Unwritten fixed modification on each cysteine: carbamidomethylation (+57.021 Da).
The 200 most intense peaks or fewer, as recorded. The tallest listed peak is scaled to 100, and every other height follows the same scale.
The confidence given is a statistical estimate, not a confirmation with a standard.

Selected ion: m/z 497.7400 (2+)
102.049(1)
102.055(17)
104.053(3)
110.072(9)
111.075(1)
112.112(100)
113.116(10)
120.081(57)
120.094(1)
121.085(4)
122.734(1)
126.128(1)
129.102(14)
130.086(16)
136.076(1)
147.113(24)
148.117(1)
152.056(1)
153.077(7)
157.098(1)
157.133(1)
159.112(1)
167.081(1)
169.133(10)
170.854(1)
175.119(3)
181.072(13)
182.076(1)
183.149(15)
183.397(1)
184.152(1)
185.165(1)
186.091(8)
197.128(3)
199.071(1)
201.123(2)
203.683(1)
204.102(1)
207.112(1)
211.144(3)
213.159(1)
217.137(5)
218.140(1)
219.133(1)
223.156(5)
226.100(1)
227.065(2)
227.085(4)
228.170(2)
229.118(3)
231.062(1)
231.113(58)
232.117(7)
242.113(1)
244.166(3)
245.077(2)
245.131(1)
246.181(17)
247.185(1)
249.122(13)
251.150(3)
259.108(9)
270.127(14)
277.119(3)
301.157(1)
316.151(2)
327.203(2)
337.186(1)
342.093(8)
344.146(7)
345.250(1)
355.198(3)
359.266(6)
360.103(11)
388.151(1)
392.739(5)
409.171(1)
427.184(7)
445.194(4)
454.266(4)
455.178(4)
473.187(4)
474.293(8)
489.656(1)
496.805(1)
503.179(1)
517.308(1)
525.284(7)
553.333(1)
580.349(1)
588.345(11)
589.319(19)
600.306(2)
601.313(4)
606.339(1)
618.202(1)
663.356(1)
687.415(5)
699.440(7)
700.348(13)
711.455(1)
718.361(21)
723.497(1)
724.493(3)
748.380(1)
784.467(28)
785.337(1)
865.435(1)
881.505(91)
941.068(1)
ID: EFEDDLVK [near certain, 99%]
Monoisotopic mass: 993.4655 Da
Precursor error: -0.0 ppm
Share of listed intensity explained: 35%
Protein's organism: Homo sapiens
Order not fixed by the main ion series: none
Peak identities: 102.055 [a1], 120.081 [Imm-F], 121.085 [Imm-F M+1], 129.102 [y1-18], 130.086 [y1-17], 147.113 [y1], 148.117 [y1 M+1], 228.170 [y2-18], 246.181 [y2], 247.185 [y2 M+1], 249.122 [a2], 259.108 [b2-18], 277.119 [b2], 342.093 [int EDD-18], 344.146 [int DDL], 359.266 [y3], 360.103 [int EDD], 388.151 [b3-18], 473.187 [int EDDL], 474.293 [y4], 503.179 [b4-18], 589.319 [y5], 618.202 [b5-18], 700.348 [y6-18], 718.361 [y6], 865.435 [y7]

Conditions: The specimen is from Homo sapiens. Sample conditions: strain: MCF7; material: whole cell lysate; extract: affinity pull-down on immobilised UNC0965 (biotinylated UNC0638). Protein digestion was performed with trypsin. Run on Q Exactive. Charge deconvolution was applied to those fragments whose charge was readable.